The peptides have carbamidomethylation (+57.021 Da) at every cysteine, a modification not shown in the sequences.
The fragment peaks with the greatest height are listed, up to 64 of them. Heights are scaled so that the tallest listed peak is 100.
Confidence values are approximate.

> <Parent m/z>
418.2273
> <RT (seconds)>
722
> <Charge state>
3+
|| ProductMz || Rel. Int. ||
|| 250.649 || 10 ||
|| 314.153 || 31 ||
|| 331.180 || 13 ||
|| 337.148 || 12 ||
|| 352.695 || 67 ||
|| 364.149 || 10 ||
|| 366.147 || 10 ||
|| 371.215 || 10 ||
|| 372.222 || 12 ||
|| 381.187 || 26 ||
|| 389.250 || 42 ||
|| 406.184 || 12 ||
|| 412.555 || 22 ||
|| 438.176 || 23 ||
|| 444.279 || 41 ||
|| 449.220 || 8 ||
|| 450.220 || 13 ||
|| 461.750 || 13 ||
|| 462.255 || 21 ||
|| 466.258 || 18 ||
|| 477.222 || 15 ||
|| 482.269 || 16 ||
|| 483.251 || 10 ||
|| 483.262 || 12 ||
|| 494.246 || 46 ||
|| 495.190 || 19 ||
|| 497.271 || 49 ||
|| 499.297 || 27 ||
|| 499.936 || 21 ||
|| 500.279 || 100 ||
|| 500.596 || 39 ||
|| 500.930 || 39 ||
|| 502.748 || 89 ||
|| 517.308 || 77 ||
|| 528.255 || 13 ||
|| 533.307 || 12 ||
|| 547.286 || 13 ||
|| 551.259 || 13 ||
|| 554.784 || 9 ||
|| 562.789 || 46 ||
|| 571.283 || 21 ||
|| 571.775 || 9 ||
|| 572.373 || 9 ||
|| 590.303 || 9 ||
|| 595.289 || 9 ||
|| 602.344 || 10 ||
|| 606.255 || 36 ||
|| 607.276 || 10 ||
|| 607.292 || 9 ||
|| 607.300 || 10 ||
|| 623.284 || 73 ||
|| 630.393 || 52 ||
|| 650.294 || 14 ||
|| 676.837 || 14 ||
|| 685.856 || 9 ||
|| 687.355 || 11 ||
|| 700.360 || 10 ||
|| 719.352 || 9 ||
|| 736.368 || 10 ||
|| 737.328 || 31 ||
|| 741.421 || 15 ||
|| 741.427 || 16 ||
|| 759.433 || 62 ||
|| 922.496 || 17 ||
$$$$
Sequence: KMAYEIQNKK
Chance of being right: 99%
Formula: C55H93N15O16S; Calculated monoisotopic mass: 1251.6645 Da; Precursor error: -3.6 ppm; Intensity explained: 52%; Backbone bonds with an ion: 7 of 9; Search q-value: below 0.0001; Precursor neutral mass: 1251.660 Da; Residues whose order the peaks leave open: N8-K10
Peak assignments:
314.15,b3-NH3
331.18,b3
364.15,int. AYE
366.15,int. MAY
371.22,y6-H2O 2+
372.22,y3-NH3
389.25,y3
412.56,precursor-NH3 3+
461.75,y7 2+
494.25,b4
495.19,int. MAYE
497.27,y8 2+
499.30,y4-H2O
500.28,y4-NH3
517.31,y4
562.79,y9 2+
595.29,a5
606.26,b5-NH3
623.28,b5
630.39,y5
736.37,b6
741.43,y6-H2O
759.43,y6
922.50,y7

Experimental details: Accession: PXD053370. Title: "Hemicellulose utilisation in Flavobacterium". Sampled organism(s): Flavobacterium sp. F52. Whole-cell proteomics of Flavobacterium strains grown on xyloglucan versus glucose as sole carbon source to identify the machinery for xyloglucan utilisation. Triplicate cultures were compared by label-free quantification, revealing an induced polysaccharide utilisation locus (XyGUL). Experimental condition: strain: DSM2064 (UW101); material: whole cells; medium: minimal A medium with glucose. Digestion enzyme: trypsin. The measurements were made on Orbitrap Fusion.